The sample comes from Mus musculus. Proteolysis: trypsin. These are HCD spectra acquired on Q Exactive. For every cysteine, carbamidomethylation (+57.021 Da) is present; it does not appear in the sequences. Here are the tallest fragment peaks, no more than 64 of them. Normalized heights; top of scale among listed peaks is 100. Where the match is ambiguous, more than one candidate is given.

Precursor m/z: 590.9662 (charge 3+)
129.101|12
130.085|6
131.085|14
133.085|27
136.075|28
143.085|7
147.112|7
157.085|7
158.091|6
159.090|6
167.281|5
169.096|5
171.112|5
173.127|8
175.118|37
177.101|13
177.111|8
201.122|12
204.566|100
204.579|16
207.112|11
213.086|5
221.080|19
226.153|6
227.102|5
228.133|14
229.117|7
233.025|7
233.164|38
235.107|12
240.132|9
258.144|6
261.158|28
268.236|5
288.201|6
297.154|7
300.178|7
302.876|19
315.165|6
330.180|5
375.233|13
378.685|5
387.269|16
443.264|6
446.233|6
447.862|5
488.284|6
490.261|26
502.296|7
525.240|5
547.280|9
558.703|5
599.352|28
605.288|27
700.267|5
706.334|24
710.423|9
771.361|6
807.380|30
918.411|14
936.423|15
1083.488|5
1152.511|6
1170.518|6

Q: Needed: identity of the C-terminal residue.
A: Arginine (R)

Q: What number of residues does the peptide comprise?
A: 16 residues in total.

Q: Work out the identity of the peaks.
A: 175.118 (y1 +R), 288.201 (y2 +L), 375.233 (y3 +S), 490.261 (y4 +D), 605.288 (y5 +D), 706.334 (y6 +T), 807.380 (y7 +T), 936.423 (y8 +E), 1083.488 (y9 +F), 1170.518 (y10 +S), 261.158 (b2 +LF), 488.284 (b5 +IGG), 158.091 (y1-NH3), 918.411 (y8-H2O), 1152.511 (y10-H2O), 233.164 (a2), 228.133 (IGG internal), 240.132 (GLS-H2O internal), 258.144 (GLS internal), 315.165 (GGLS internal)

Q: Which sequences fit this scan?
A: {"LFIGGLSFETTDDSLR": "secure"}

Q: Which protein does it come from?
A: Heterogeneous nuclear ribonucleoprotein A3 (Hnrnpa3, Q8BG05), residues 37 to 52; the same sequence is also encoded elsewhere (other genes: 1).

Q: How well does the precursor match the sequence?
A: Calculation gives m/z 590.9685, hence an error of -3.8 ppm.

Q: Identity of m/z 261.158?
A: The identity of the m/z 261.158 peak is b2: the first 2 residues (LF), charge 1+.